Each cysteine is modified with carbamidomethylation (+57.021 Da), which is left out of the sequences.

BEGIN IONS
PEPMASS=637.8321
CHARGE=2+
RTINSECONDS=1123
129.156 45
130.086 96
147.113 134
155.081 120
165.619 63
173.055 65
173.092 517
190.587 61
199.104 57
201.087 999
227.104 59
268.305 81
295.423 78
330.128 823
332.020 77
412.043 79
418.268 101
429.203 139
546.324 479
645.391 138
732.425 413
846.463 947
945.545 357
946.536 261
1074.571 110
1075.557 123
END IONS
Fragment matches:
mz,ion
147.11,y1 +K
418.27,y4 +TAV
546.32,y5 +Q
645.39,y6 +V
732.43,y7 +S
846.46,y8 +N
945.55,y9 +V
1074.57,y10 +E
201.09,b2 +AE
330.13,b3 +E
429.20,b4 +V
130.09,y1-NH3
173.09,a2
Rank 1: AEEVNSVQTAVK (secure)
Mods: none
Formula: C53H91N15O21
Calculated monoisotopic mass: 1273.6514 Da
Error: -1.4 ppm
Backbone bonds with an ion: 8 of 11
Protein match: Beta-taxilin (TXLNB, Q8N3L3)
Location: 490-501

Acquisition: The sample derives from Homo sapiens. Fragmentation by HCD.